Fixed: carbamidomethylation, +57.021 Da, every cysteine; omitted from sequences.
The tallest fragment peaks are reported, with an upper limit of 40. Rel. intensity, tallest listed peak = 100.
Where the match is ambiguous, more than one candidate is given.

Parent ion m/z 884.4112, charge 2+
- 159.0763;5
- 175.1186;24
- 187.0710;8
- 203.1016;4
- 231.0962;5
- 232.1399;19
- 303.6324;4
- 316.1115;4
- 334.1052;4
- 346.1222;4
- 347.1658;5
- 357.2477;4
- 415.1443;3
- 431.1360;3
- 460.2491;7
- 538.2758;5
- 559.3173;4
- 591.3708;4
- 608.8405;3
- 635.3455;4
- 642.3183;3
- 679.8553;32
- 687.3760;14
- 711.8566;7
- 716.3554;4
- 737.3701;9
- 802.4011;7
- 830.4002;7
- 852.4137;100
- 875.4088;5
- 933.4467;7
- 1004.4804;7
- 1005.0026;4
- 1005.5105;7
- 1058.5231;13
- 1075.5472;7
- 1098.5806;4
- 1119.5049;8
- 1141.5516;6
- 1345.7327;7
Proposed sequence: TEDSLM[+15.9949]PEEEFLRR
Confidence: high, 90%
Modified residues: oxidation on M6 | Explained intensity: 56% | Backbone bonds with an ion: 5 of 13 | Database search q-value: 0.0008 | Precursor neutral mass: 1766.808 Da
Explained peaks: 175.1186 y1, 203.1016 a2, 231.0962 b2, 346.1222 b3, 415.1443 b4-H2O, 538.2758 y8++, 591.3708 y4, 679.8553 y11-CH4SO++, 711.8566 y11++, 852.4137 prec-CH4SO++, 875.4088 prec-H2O++, 1058.5231 y8-NH3, 1075.5472 y8
Further peaks fit a co-eluting peptide: DAEDAM[+15.9949]DAMDGAVLDGR (2+), giving 187.0710 b2, 232.1399 y2, 316.1115 b3, 347.1658 y3, 431.1360 b4, 460.2491 y4, 559.3173 y5, 687.3760 y7, 802.4011 y8, 933.4467 y9, 1004.4804 y10, 1119.5049 y11

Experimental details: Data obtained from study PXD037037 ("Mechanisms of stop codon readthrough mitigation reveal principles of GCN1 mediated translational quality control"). The study's record names Caenorhabditis elegans and Homo sapiens. Protease: trypsin. Spectra from Q Exactive HF, fragmentation method HCD.